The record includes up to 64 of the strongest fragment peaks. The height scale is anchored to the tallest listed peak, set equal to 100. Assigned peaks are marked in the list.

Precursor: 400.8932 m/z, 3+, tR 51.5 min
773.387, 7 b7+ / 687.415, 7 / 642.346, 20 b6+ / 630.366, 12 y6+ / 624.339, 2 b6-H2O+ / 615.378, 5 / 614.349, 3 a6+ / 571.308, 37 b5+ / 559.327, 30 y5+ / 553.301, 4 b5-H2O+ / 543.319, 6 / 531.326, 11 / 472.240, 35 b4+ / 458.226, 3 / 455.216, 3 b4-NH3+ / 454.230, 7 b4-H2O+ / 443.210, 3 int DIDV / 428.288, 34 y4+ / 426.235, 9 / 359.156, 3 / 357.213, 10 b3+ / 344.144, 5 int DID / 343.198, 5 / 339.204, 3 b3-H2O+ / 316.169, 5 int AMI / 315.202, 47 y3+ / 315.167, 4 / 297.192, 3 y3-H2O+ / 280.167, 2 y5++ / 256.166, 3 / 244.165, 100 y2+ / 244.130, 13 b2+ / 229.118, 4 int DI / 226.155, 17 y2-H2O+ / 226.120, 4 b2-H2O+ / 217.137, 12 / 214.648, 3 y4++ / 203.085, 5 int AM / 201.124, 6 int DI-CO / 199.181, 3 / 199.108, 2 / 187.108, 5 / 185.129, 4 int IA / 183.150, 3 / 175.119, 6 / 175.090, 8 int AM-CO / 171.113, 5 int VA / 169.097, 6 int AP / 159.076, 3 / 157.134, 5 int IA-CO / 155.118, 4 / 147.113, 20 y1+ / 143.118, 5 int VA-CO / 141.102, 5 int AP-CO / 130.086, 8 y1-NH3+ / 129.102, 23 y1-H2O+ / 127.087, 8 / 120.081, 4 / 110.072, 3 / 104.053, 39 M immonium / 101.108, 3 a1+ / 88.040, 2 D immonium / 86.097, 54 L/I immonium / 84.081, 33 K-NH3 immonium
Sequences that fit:
- KDIDVAMIAPK - very high
Calculated monoisotopic mass: 1199.6584 Da
Error: -0.5 ppm
Explained intensity: 86%
Source protein: Ketol-acid reductoisomerase (NADP(+)) (ilvC, A0A3G8MA55)
Protein positions: 121-131
Measured neutral mass: 1199.658 Da
Residues the ladder does not order: K1-D2

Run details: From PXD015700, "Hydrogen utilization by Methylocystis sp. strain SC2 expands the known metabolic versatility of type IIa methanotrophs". Taxon: Methylocystis hydrogenophila. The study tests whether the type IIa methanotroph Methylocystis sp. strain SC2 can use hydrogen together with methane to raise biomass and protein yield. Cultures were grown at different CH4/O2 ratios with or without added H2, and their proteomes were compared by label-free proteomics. Experimental condition: strain: SC2; material: cells. For digestion, trypsin was used. The mass spectrometer used for acquisition was Q Exactive.